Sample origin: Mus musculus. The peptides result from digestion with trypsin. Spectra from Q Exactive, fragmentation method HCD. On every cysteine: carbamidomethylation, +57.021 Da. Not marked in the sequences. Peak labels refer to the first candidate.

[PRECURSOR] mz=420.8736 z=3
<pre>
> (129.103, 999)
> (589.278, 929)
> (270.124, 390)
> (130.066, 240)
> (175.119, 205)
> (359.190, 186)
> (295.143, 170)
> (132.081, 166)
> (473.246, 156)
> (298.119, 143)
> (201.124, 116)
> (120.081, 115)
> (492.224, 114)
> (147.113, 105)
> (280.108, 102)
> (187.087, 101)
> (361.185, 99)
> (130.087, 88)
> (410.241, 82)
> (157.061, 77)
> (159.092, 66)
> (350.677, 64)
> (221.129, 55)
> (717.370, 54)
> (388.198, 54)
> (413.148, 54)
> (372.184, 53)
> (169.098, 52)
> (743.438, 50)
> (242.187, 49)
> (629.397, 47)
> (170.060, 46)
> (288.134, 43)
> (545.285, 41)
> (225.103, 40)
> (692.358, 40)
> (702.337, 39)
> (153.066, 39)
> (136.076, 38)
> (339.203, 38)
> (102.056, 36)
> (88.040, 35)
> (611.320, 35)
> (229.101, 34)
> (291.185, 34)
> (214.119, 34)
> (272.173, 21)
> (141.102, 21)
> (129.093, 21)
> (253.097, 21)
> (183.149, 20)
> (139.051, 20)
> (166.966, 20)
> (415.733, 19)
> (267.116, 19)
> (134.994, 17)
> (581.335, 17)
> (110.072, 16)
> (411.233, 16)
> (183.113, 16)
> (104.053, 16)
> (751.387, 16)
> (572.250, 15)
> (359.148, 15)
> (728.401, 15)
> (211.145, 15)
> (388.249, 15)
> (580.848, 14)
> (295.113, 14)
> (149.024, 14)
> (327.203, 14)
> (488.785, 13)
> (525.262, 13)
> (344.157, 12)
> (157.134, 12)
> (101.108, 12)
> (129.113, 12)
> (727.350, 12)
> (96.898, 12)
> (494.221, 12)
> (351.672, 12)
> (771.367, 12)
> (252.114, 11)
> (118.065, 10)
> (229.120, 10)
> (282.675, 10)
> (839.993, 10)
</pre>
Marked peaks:
88.040 → immonium D
101.108 → immonium K
102.056 → a1
104.053 → immonium M
129.113 → immonium R
159.092 → immonium W
175.119 → y1
288.134 → a2
295.143 → y5++
298.119 → b2-H2O
344.157 → y3-NH3
350.677 → y6-NH3++
359.190 → y6++
361.185 → y3
413.148 → b3-H2O
415.733 → y7++
473.246 → y8++
492.224 → y4
572.250 → y5-NH3
589.278 → y5
717.370 → y6
Best match: EWDLKPMADR, almost certain
Modifications: none
Error: +1.7 ppm
Explained intensity: 38%
Bond coverage: 7 of 9
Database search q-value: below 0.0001
Source protein: Delta-1-pyrroline-5-carboxylate dehydrogenase, mitochondrial (Aldh4a1, Q8CHT0)
Location: 114-123
Protein's organism: Mus musculus
Precursor neutral mass: 1259.599 Da
Residues the ladder does not order: E1-W2, A8-D9